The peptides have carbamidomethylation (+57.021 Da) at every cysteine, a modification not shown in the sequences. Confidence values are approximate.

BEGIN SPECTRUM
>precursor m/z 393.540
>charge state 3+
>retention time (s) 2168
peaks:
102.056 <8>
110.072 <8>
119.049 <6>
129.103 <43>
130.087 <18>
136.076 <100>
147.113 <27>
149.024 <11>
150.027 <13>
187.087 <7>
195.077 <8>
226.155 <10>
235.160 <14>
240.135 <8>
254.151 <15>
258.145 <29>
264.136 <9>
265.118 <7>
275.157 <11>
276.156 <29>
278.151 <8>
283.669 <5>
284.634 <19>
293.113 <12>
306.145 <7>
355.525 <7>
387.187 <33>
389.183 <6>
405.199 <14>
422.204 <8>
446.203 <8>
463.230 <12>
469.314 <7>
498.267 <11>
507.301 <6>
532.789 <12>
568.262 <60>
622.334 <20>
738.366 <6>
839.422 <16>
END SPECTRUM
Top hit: NPKTGIYEEK
Assignment confidence: 99%
PTMs: none | Formula: C52H83N13O18 | Monoisotopic mass: 1177.5979 Da | Intensity explained: 71% | From protein: Calnexin (CANX, P27824) | Protein positions: 208-217 | Organism: Homo sapiens | Observed mass: 1177.598 Da
Annotation: {"136.08": "immonium Y", "568.26": "y4", "129.10": "y1-H2O", "387.19": "y3-H2O", "258.15": "y2-H2O", "276.16": "y2", "147.11": "y1", "284.63": "y4++", "130.09": "y1-NH3", "839.42": "y7", "405.20": "y3", "532.79": "y9++", "293.11": "internal YE", "498.27": "b5", "226.16": "internal PK", "102.06": "immonium E", "195.08": "b2-NH3", "265.12": "internal YE-CO", "355.53": "y9+++", "738.37": "y6"}

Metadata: Sample from Homo sapiens. The proteins had been digested by trypsin. The fragmentation method was HCD.